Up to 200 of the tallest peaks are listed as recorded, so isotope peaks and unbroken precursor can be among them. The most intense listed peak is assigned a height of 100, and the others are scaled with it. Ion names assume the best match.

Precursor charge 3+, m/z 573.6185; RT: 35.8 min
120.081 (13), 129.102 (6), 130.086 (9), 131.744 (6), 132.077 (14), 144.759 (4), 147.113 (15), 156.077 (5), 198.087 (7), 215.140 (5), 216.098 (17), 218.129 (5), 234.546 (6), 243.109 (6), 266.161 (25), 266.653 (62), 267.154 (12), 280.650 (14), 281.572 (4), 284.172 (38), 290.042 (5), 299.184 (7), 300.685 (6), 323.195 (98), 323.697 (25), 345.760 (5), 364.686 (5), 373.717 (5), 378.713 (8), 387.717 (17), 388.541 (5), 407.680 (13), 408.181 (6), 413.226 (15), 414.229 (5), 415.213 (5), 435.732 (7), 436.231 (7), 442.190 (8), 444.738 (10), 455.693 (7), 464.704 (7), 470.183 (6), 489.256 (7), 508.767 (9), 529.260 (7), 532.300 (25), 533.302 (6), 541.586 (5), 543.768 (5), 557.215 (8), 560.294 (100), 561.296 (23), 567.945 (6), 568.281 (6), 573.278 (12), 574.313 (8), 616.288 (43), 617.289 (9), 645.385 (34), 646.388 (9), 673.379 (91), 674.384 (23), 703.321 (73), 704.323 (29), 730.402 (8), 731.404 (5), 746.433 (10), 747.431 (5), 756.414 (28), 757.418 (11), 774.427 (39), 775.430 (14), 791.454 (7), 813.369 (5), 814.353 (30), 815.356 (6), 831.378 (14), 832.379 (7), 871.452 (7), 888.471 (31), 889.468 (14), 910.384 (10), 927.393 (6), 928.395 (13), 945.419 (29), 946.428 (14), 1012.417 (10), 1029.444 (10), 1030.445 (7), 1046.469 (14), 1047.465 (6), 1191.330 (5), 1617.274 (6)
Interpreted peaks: 147.113 y1, 284.172 y2, 415.213 y3, 529.260 y4, 616.288 y5, 703.321 y6, 831.378 y7, 945.419 y8, 1046.469 y9, 299.184 b3, 413.226 b4, 560.294 b5, 280.650 b5 2+, 673.379 b6, 774.427 b7, 387.717 b7 2+, 888.471 b8, 444.738 b8 2+, 508.767 b9 2+, 129.102 y1-H2O, 130.086 y1-NH3, 266.161 y2-H2O, 813.369 y7-H2O, 814.353 y7-NH3, 407.680 y7-NH3 2+, 928.395 y8-NH3, 464.704 y8-NH3 2+, 1029.444 y9-NH3, 756.414 b7-H2O, 378.713 b7-H2O 2+, 435.732 b8-H2O 2+, 543.768 b10-NH3 2+, 532.300 a5, 645.385 a6, 746.433 a7, 567.945 parent-NH3 3+, 198.087 internal TN-H2O, 215.140 internal LT, 216.098 internal TN, 243.109 internal NQ, 470.183 internal SNMH, 489.256 internal ARNF, 120.081 immonium F, 408.181 y7-NH3 2+ M+1, 414.229 b4 M+1, 436.231 b8-H2O 2+ M+1, 533.302 a5 M+1, 561.296 b5 M+1, 568.281 parent-NH3 3+ M+1, 617.289 y5 M+1, 646.388 a6 M+1, 674.384 b6 M+1, 704.323 y6 M+1, 747.431 a7 M+1, 757.418 b7-H2O M+1, 775.430 b7 M+1, 815.356 y7-NH3 M+1, 832.379 y7 M+1, 889.468 b8 M+1, 946.428 y8 M+1, 1030.445 y9-NH3 M+1, 1047.465 y9 M+1
Sequence: AARNFLTNQSSNMHK
Confidence in the match: 99%
Lower-ranked matches: none
Mass error: +1.1 ppm; Backbone bonds with an ion: 12 of 14; From protein: Nuclear RNA export factor 2-like (LOC113499526, A0A7E5W5D0); Protein's organism: Trichoplusia ni; Neutral mass: 1717.834 Da

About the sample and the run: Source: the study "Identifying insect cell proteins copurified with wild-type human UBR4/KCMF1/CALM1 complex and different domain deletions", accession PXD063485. Sampled organism(s): Trichoplusia ni. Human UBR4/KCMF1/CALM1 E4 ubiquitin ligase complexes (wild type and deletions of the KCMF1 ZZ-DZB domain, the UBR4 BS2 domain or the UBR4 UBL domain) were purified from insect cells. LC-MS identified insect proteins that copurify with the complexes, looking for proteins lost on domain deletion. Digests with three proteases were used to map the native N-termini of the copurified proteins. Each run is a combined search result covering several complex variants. Sample conditions: strain: High Five cells; material: purified recombinant human UBR4/KCMF1/CALM1 complex with copurified insect proteins; extract: HisTrap affinity and size-exclusion purification. The proteins underwent trypsin digestion. Spectra were acquired by HCD fragmentation; the instrument was Orbitrap Exploris 480.